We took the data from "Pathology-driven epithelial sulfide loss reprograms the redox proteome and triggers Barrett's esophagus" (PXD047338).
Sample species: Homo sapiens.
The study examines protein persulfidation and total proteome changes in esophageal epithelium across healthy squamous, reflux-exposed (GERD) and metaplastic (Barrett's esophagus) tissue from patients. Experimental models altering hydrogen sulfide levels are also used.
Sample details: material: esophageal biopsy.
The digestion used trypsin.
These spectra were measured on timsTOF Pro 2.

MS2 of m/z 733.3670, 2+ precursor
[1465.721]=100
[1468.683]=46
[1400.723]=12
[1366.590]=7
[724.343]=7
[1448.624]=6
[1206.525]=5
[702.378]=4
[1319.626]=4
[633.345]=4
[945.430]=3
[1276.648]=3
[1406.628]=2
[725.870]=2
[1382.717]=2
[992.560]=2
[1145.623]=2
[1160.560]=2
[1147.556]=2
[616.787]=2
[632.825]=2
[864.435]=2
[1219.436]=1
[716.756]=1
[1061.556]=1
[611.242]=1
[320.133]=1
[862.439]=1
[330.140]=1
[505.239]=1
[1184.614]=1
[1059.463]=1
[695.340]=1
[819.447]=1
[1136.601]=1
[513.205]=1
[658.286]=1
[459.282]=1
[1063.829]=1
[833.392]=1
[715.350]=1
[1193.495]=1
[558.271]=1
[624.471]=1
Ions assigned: 1465.72 parent, 1206.53 b11, 1319.63 b12, 945.43 b9, 992.56 y8, 632.83 y11(2+), 864.44 y7, 1061.56 y9-18, 330.14 b3, 1059.46 b10, 1136.60 y10
ID: SNQGSKDLN(deam)NFIK (75%); else SNQGSKDLNN(deam)FIK (10%)
Taxon: Homo sapiens